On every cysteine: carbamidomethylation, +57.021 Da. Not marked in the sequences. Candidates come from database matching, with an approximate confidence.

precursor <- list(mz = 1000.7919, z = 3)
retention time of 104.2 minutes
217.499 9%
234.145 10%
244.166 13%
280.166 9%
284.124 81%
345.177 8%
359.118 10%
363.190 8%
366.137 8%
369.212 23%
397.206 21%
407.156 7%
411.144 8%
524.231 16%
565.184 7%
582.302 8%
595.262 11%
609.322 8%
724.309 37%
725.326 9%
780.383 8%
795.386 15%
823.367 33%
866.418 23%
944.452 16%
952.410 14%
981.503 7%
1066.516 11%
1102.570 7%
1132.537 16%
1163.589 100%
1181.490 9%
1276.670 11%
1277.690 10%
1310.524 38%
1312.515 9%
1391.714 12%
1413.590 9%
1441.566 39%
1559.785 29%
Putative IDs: {"(+26)-SHCIAEVENDEMPADLPSLAADFVESK": "85%", "something unlisted": "15%"}
Calculated monoisotopic mass: 2999.3529 Da
Precursor error: +0.3 ppm
Matched intensity: 79%
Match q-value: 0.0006
From protein: Albumin (ALB, P02768)
Protein's organism: Homo sapiens
Measured neutral mass: 2999.354 Da
Residues whose order the peaks leave open: S1-C3, N9-D10, P13-A14, P17-L19, A21-D22, F23-V24, S26-K27
Labelled peaks:
217.499 9% "?"
234.145 10% "y2"
244.166 13% "?"
280.166 9% "?"
284.124 81% "internal PAD"
345.177 8% "y3-H2O"
359.118 10% "internal END"
363.190 8% "y3"
366.137 8% "?"
369.212 23% "internal PSLA"
397.206 21% "internal PADL"
407.156 7% "?"
411.144 8% "b3"
524.231 16% "b4"
565.184 7% "?"
582.302 8% "y11^2+"
595.262 11% "b5"
609.322 8% "y5"
724.309 37% "b6"
725.326 9% "?"
780.383 8% "?"
795.386 15% "y7"
823.367 33% "b7"
866.418 23% "y8"
944.452 16% "?"
952.410 14% "b8"
981.503 7% "?"
1066.516 11% "?"
1102.570 7% "?"
1132.537 16% "?"
1163.589 100% "y11"
1181.490 9% "b10"
1276.670 11% "y12"
1277.690 10% "?"
1310.524 38% "b11"
1312.515 9% "?"
1391.714 12% "y13"
1413.590 9% "?"
1441.566 39% "b12"
1559.785 29% "y15"

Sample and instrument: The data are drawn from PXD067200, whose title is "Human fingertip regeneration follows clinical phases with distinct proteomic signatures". Material from Homo sapiens was analysed. Experimental condition: material: wound fluid; clinical group: fingertip amputation wound; treatment: silicone finger cap. Digestion: trypsin. The instrument in this experiment was Q Exactive HF.